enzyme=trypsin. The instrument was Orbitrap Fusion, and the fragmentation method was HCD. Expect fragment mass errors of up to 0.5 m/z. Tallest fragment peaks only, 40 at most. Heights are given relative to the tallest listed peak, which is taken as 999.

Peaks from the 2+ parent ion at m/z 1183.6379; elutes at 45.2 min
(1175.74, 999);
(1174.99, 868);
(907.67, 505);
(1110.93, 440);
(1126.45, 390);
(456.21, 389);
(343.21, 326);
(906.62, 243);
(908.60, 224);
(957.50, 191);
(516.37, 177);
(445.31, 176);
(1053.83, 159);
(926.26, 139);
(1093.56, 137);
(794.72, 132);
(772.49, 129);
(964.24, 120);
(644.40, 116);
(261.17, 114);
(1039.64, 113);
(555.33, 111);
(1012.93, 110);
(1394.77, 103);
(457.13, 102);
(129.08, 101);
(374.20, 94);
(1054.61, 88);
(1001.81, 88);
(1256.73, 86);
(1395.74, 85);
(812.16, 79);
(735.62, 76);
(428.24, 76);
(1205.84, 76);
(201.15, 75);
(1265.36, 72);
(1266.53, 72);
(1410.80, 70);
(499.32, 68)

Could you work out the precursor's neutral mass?
Taking the proton mass 1.00728 off the m/z and then multiplying by 2 gives 2365.261 Da.

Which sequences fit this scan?
DINLVPTRQEVEAEKQAALNK
Chance of being right: 99%

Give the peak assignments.
* 129.08 = y1-H2O
* 201.15 = a2
* 261.17 = y2
* 343.21 = b3
* 374.20 = y3
* 445.31 = y4
* 456.21 = b4
* 457.13 = b4 isotope
* 499.32 = y5-NH3
* 516.37 = y5
* 555.33 = b5
* 644.40 = y6
* 735.62 = b7-H2O
* 772.49 = y7
* 906.62 = y16^2+
* 926.26 = b16^2+
* 1012.93 = y18^2+
* 1053.83 = b19^2+
* 1110.93 = b20^2+
* 1126.45 = y20^2+
* 1174.99 = precursor-H2O^2+
* 1394.77 = b12
* 1395.74 = b12 isotope